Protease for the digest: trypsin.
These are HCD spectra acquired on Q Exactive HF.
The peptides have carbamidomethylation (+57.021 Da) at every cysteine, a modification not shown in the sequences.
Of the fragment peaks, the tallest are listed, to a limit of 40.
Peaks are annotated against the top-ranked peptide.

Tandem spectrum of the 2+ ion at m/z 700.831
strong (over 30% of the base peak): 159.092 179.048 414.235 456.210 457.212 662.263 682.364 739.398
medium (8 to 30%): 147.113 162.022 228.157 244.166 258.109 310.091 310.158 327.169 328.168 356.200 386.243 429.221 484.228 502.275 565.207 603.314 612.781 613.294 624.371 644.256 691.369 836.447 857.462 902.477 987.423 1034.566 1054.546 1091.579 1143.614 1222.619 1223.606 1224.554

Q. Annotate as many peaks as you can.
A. y6 at 662.263 | y1 at 179.048 | b7 at 739.398 | b4 at 414.235 | b11 at 1091.579 | b12 at 1222.619 | y2 at 310.091 | y5 at 565.207 | y9 at 987.423 | b6 at 624.371 | b10 at 1034.566 | b8 at 836.447 | y6-H2O at 644.256

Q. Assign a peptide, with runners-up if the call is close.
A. KGEVPIDPPTGMC
Probability correct: 99%

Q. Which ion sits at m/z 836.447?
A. m/z: 836.447 | Ion: b8 | Description: the first 8 residues (KGEVPIDP), charge 1+

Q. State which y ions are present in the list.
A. y1, y2, y5, y6 and y9.